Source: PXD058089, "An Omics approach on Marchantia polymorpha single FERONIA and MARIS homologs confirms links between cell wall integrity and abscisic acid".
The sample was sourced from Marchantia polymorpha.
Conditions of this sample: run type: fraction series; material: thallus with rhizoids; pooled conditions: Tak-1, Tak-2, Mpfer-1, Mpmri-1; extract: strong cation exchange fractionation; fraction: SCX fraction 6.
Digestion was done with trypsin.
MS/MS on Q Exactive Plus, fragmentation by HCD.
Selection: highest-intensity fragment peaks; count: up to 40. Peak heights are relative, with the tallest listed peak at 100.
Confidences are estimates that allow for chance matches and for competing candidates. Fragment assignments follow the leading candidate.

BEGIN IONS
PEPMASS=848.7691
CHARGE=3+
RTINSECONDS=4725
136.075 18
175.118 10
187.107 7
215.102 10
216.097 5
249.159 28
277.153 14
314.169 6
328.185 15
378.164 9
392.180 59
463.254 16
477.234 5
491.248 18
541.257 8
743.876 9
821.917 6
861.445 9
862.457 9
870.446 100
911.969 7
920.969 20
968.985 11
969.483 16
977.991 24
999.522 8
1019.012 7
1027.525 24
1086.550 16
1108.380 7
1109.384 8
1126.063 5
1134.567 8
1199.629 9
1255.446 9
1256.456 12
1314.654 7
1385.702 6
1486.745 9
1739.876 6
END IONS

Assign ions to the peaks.
mz,ion
175.118,y1 +R
862.457,y8
999.522,y9 +H
1086.550,y10 +S
1199.629,y11 +I
1314.654,y12 +D
1385.702,y13 +A
1486.745,y14 +T
743.876,y14++
821.917,y16++ +GV
1739.876,y17 +P
870.446,y17++
920.969,y18++ +T
977.991,y19++ +N
1027.525,y20++ +V
1134.567,y22++ +DV
277.153,b2 +LY
392.180,b3 +D
491.248,b4 +V
861.445,y17-H2O++
911.969,y18-H2O++
968.985,y19-H2O++
969.483,y19-NH3++
1019.012,y20-NH3++
1126.063,y22-NH3++
249.159,a2
463.254,a4
187.107,internal DV-CO
215.102,internal DV
216.097,internal NT
314.169,internal DVV
378.164,internal YDV
477.234,internal YDVV
541.257,internal PGVTAD
136.075,imm. Y

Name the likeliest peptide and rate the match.
LYDVVNTPGVTADISHTDTTAVVR
Estimated confidence: 99%
Lower-ranked matches: none

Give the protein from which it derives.
Malate dehydrogenase (AXG93_3384s1160, A0A176WH29), residues 69 to 92.

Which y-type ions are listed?
y1, y8, y9, y10, y11, y12, y13, y14, y16, y17, y18, y19, y20 and y22.

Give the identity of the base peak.
Ion y17++ is the peak at m/z 870.446: the last 17 residues (PGVTADISHTDTTAVVR), charge 2+.

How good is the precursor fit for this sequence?
-0.5 ppm, based on a calculated m/z of 848.7695.